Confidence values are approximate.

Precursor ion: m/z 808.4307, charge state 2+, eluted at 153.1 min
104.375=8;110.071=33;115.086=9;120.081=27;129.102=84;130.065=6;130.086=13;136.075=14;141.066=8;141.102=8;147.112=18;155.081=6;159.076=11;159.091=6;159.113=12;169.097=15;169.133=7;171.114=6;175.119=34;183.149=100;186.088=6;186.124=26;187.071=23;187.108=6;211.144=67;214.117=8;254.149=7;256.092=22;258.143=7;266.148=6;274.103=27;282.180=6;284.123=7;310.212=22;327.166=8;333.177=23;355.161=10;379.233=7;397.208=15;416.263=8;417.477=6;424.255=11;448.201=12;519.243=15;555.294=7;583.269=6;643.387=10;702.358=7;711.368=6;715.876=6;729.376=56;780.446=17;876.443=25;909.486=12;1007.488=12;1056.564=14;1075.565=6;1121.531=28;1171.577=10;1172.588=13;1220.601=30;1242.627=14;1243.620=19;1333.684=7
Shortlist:
  GKPIVNMFPLADGEK (prob. 99%)
Modifications: none; Matched intensity: 45%; Bonds covered: 11 of 14; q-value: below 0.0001; From protein: DNA gyrase subunit A (gyrA, A0ABR4RD27); Protein positions: 627-641; Order not shown by the fragments: G1-K2, P9-L10, G13-E14
Matched peaks: 120.081 -> imm(F); 129.102 -> y(1)-H2O; 130.086 -> y(1)-NH3; 147.112 -> y(1); 169.097 -> b(2)-NH3; 186.124 -> b(2); 258.143 -> y(2)-H2O; 266.148 -> b(3)-NH3; 282.180 -> internal PLA; 310.212 -> internal PIV; 333.177 -> y(3); 379.233 -> b(4)-NH3; 397.208 -> internal PLAD; 424.255 -> internal PIVN; 448.201 -> y(4); 519.243 -> y(5); 555.294 -> internal PIVNM; 583.269 -> internal PLADGE; 711.368 -> y(7)-H2O; 715.876 -> y(13)(2+); 729.376 -> y(7); 876.443 -> y(8); 1007.488 -> y(9); 1121.531 -> y(10); 1220.601 -> y(11); 1333.684 -> y(12)

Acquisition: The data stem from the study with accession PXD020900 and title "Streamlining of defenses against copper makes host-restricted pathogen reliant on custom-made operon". Sample species: Bordetella bronchiseptica. Experimental condition: material: cells; medium: Stainer-Scholte medium. The protein sample was treated with trypsin for digestion. The instrument used was Q Exactive.